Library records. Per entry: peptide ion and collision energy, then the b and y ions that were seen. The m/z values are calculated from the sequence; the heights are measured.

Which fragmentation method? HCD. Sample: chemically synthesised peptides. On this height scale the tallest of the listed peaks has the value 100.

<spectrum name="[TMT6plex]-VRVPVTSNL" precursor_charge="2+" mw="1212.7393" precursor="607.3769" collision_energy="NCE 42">
<productMz>132.102 246.145 329.239 333.177 341.234 390.768 434.225 441.292 484.808 485.340 541.830 584.408 630.346 681.461 780.529 881.577 885.515 968.609 1082.652</productMz>
<rel>29 46 42 8 71 58 8 71 92 88 100 25 21 8 29 17 8 17 17</rel>
<annotation>"y1" "y2" "b1" "y3" "b4^2" "b5^2" "y4" "b6^2" "b7^2" "b2" "b8^2" "b3" "y6" "b4" "b5" "b6" "y8" "b7" "b8"</annotation>
</spectrum>

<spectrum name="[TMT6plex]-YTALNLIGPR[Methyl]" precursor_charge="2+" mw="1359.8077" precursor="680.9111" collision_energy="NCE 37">
<productMz>189.135 286.187 343.209 393.234 456.293 494.281 565.318 569.377 678.402 683.420 792.445 796.504 867.541 905.529 968.589 1018.613 1075.635</productMz>
<rel>17 8 16 51 11 25 42 8 38 14 100 13 23 73 48 29 20</rel>
<annotation>"y1" "y2" "y3" "b1" "y4" "b2" "b3" "y5" "b4" "y6" "b5" "y7" "y8" "b6" "y9" "b7" "b8"</annotation>
</spectrum>

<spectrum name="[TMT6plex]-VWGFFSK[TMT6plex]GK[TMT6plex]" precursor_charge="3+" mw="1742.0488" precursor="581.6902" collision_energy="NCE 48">
<productMz>329.239 376.276 395.781 433.297 439.297 512.831 515.318 572.339 586.366 614.876 707.916 719.408 790.555 866.476 877.587 953.508 1024.656</productMz>
<rel>100 21 4 48 6 4 16 25 3 7 6 11 3 6 6 3 2</rel>
<annotation>"b1" "y1" "y3^2" "y2" "y4^2" "y5^2" "b2" "b3" "y6^2" "y7^2" "y8^2" "b4" "y3" "b5" "y4" "b6" "y5"</annotation>
</spectrum>

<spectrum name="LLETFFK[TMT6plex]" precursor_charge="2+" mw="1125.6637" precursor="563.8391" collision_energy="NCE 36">
<productMz>227.175 356.218 376.276 457.266 523.344 670.413 771.460 900.503</productMz>
<rel>42 7 86 5 100 51 51 41</rel>
<annotation>"b2" "b3" "y1" "b4" "y2" "y3" "y4" "y5"</annotation>
</spectrum>